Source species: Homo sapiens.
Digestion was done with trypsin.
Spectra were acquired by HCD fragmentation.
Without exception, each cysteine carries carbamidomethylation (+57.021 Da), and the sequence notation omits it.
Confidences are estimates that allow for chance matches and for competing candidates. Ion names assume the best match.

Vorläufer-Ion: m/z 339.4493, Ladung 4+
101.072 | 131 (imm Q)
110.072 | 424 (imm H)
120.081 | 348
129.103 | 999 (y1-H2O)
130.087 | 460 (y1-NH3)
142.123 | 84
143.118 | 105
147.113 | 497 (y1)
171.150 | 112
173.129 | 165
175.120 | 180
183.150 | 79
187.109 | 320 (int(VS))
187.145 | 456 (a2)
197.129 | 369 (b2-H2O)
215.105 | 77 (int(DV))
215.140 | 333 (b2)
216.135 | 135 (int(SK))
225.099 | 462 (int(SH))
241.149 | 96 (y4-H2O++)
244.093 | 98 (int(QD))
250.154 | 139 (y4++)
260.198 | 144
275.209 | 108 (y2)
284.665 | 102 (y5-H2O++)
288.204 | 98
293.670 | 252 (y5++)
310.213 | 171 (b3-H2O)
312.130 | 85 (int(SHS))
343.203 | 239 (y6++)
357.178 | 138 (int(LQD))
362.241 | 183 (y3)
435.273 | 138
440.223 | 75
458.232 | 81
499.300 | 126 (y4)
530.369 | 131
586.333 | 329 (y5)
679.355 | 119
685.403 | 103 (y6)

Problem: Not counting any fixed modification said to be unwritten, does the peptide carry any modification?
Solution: None.

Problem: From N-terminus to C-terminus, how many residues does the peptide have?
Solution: It contains 12 residues.

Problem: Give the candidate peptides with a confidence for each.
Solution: ITLQDVVSHSKK, probability 0.99

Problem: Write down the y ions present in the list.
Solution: y1, y2, y3, y4, y5 and y6.

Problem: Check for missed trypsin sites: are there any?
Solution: 1, located after K11.

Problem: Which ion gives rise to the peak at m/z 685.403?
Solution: What appears at m/z 685.403 is y6, namely the last 6 residues (VSHSKK), charge 1+.